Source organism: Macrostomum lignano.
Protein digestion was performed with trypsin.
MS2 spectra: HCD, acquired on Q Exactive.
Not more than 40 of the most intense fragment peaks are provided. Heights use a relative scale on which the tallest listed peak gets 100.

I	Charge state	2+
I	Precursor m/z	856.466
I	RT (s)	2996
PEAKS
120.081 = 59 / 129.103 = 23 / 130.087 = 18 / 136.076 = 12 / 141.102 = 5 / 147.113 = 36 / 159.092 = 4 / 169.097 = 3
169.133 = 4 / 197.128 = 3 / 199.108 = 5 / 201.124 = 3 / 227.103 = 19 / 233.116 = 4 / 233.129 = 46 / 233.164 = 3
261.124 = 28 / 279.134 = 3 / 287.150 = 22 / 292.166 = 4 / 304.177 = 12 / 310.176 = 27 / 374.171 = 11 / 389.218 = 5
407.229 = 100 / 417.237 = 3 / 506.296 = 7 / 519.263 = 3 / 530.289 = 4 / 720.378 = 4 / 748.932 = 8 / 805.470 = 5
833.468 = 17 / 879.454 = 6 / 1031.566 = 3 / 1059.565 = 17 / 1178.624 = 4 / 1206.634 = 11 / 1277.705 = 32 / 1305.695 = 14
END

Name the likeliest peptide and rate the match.
#1 FRPATFLPEFVPYK, 99%

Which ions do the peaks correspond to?
- 407.229: y3
- 120.081: Imm-F
- 233.129: int. PY-CO
- 147.113: y1
- 1277.705: a11
- 261.124: int. PY
- 310.176: y2
- 129.103: y1-H2O
- 287.150: b2-NH3
- 227.103: int. PE
- 130.087: y1-NH3
- 833.468: b7
- 1059.565: b9
- 1305.695: b11
- 304.177: b2
- 136.076: Imm-Y
- 374.171: int. PEF
- 1206.634: b10
- 506.296: y4
- 879.454: y7
- 389.218: y3-H2O
- 199.108: int. PE-CO
- 141.102: int. PA-CO
- 805.470: a7
- 530.289: b9++
- 169.133: int. VP-CO
- 292.166: y2-H2O
- 720.378: b6
- 197.128: int. VP
- 169.097: int. PA
- 1031.566: a9
- 417.237: b7++